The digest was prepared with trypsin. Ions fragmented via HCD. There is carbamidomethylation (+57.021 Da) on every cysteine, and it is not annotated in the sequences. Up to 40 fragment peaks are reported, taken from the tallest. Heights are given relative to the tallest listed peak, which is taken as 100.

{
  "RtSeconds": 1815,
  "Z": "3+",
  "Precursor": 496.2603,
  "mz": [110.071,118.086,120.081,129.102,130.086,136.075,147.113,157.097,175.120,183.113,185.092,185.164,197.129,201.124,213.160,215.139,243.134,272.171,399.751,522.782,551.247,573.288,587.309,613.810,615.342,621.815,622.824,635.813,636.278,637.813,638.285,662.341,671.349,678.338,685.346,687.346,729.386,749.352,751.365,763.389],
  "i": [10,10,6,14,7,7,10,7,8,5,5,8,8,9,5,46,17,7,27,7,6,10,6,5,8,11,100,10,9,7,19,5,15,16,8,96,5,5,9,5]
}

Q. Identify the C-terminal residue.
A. The residue is valine (V).

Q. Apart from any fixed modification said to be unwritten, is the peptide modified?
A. No, nothing to report.

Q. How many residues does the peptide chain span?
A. Residue count: 13.

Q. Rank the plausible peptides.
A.
1. LEAEMDRRPATVV (99%)

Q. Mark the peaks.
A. {"y1": 118.086, "internal-TV-H2O": 183.113, "internal-TV": 201.124, "a2": 215.139, "b2": 243.134, "y7 2+": 399.751, "y9 2+": 522.782, "y10 2+": 587.309, "y11 2+": 622.824, "b11 2+": 635.813, "y12-H2O 2+": 678.338, "b12 2+": 685.346, "y12 2+": 687.346}

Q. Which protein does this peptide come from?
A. 1-phosphatidylinositol 4,5-bisphosphate phosphodiesterase beta-4 (PLCB4, Q15147, Homo sapiens), residues 1163 to 1175 (other genes whose proteins hold it: 1).

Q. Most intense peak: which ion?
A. m/z 622.824 corresponds to y11 2+, i.e. the last 11 residues (AEMDRRPATVV), charge 2+.

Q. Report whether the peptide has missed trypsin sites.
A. Cleavage was missed after R7, for a total of 1.

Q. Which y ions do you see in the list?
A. y1, y7, y9, y10, y11 and y12.